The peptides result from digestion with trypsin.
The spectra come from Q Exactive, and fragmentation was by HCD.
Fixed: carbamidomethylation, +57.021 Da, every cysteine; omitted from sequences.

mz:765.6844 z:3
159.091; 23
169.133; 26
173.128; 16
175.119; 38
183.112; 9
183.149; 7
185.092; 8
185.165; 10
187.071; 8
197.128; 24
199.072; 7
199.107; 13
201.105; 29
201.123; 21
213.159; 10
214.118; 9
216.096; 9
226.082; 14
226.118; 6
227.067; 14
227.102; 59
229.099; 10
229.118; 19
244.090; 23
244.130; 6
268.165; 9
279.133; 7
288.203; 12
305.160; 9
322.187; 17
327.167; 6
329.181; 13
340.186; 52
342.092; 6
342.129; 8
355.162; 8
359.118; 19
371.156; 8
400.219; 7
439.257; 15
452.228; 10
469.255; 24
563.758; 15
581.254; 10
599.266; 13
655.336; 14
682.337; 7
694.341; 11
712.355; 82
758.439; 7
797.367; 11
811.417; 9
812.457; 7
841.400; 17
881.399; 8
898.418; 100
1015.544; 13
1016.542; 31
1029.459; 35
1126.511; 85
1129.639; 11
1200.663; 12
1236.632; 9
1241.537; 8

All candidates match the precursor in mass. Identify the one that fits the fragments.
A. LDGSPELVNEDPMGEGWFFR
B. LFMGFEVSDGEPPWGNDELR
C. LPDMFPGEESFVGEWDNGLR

Choice A, LDGSPELVNEDPMGEGWFFR.

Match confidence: 99%
Fragment matches:
175.119	y1
322.187	y2
469.255	y3
655.336	y4
841.400	y6
898.418	y7
1029.459	y8
1126.511	y9
563.758	y9++
1241.537	y10
229.118	b2
599.266	b6
712.355	b7
811.417	b8
305.160	y2-NH3
452.228	y3-NH3
881.399	y7-NH3
355.162	b4-H2O
581.254	b6-H2O
694.341	b7-H2O
201.123	a2
185.092	internal SP
185.165	internal LV-CO
187.071	internal GE
199.107	internal PE-CO
201.105	internal PM-CO
213.159	internal LV
214.118	internal VN
216.096	internal NE-CO
226.082	internal NE-H2O
227.102	internal PE
229.099	internal PM
244.090	internal NE
340.186	internal PEL
342.129	internal EDP
359.118	internal NED
371.156	internal GSPE
439.257	internal PELV
682.337	internal PELVNE
159.091	immonium W